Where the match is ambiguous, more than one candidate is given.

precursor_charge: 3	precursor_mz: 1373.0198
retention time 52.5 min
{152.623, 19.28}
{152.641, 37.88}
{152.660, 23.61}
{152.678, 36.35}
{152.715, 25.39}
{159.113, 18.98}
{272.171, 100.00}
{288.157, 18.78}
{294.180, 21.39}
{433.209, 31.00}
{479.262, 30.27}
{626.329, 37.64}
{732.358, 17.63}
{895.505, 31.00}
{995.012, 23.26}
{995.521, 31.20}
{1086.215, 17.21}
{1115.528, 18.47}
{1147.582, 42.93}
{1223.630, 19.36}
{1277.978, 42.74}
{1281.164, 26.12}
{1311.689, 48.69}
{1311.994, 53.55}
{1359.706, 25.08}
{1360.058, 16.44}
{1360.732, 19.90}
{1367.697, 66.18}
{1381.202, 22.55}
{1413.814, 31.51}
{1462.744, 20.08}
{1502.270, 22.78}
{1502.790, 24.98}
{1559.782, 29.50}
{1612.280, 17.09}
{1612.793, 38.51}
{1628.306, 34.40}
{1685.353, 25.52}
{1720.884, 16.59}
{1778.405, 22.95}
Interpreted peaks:
mz,ion
294.180,y2 +FK
479.262,y5 +GGA
626.329,y6 +F
895.505,y9 +IGV
995.012,y18^2+
288.157,b3 +SVT
1115.528,b10
433.209,b4-H2O
732.358,b7-H2O
159.113,a2
995.521,y18^2+ isotope
Peptide call: SVTYIDAIHDAQKDLLTEDRDVFLYGQDIGVFGGAFK
Reliability: toss-up, 60%

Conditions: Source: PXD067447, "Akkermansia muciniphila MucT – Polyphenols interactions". Organism of origin: Akkermansia muciniphila ATCC BAA-835. The sample: strain: MucT (ATCC BAA-835); material: cells; medium: basal medium; treatment: vehicle control; time: 21 h. The digesting enzyme was trypsin. Note that the data were acquired on Orbitrap Exploris 480 with HCD fragmentation.